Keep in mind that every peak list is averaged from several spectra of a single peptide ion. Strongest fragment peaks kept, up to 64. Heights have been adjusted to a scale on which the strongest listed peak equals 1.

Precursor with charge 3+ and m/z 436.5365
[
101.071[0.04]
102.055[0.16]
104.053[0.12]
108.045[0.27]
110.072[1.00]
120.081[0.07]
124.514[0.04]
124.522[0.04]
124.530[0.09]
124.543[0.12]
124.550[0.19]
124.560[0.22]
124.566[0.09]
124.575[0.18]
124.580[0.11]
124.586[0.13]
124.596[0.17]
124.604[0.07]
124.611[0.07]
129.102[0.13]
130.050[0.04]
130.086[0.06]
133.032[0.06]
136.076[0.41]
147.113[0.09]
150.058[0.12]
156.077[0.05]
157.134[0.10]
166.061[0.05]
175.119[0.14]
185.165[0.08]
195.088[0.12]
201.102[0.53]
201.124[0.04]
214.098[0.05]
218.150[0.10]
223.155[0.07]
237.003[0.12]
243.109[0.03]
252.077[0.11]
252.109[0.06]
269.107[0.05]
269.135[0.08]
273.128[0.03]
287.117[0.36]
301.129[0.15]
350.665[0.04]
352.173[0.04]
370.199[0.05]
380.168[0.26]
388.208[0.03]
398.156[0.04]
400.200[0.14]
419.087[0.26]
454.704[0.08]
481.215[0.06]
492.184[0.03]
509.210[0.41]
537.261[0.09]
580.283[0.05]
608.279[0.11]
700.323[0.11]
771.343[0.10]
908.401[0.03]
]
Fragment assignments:
m/z 150.058: y1
m/z 287.117: y2
m/z 400.200: y3
m/z 537.261: y4
m/z 269.135: y4++
m/z 700.323: y5
m/z 350.665: y5++
m/z 195.088: b2
m/z 252.109: b3
m/z 380.168: b4
m/z 509.210: b5
m/z 608.279: b6
m/z 771.343: b7
m/z 908.401: b8
m/z 454.704: b8++
m/z 269.107: y2-H2O
m/z 492.184: b5-NH3
m/z 352.173: a4
m/z 481.215: a5
m/z 580.283: a6
m/z 243.109: GGQ internal
m/z 301.129: YH internal
m/z 388.208: HIH internal
m/z 101.071: imm. Q
m/z 102.055: imm. E
m/z 104.053: imm. M
m/z 110.072: imm. H
m/z 136.076: imm. Y
Candidates:
1) HGGQEVYHIHM 99%
PTMs: none; Formula: C57H82N18O16S; Theoretical neutral mass: 1306.5877 Da; Share of listed intensity explained: 51%; Source protein: Purine nucleoside phosphoramidase (hinT, P0ACE7); Residues: 92-102; Protein's organism: Escherichia coli

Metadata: The sample was taken from Escherichia coli. For these spectra the fragmentation method was HCD.